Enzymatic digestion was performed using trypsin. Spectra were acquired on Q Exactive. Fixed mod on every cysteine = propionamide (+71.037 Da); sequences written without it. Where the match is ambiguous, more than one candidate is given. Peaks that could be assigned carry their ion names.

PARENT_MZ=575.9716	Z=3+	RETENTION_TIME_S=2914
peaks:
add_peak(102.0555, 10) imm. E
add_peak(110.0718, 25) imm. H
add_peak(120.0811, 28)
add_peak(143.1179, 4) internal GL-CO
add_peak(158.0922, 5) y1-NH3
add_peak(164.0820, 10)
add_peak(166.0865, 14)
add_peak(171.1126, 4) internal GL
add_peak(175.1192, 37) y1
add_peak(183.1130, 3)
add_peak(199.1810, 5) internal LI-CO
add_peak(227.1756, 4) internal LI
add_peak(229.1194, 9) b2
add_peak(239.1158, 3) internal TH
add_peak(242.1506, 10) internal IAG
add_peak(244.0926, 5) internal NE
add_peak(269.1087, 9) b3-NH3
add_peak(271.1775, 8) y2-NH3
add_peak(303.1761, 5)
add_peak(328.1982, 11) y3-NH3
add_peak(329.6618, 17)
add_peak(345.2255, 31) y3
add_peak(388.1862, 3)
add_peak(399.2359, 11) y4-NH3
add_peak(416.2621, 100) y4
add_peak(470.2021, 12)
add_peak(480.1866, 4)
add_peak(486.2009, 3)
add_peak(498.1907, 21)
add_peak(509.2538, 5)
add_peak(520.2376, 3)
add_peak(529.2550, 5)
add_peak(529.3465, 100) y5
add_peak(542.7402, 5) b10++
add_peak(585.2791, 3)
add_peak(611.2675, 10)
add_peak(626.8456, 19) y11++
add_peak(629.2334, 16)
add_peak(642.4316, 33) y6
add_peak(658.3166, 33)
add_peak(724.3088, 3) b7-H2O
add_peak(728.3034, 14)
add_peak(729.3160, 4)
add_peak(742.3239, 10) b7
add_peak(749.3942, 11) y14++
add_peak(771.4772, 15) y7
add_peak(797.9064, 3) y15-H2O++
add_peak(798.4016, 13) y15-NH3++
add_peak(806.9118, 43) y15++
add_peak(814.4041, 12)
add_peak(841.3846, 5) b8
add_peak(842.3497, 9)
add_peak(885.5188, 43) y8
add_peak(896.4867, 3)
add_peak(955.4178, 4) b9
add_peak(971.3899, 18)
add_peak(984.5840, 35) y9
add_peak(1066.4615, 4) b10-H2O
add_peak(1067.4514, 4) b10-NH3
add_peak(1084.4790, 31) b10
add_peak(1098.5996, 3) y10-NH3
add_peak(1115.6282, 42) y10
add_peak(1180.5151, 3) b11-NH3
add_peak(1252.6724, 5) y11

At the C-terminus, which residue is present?
Arginine (R)

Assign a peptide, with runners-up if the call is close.
1) LN[+0.9840]GSTHMVNELIAGLR	confident, 99%

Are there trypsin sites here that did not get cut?
No missed cleavages.

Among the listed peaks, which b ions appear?
b2, b7, b8, b9 and b10.

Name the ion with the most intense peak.
Assignment for m/z 529.3465: y5, i.e. the last 5 residues (IAGLR), charge 1+.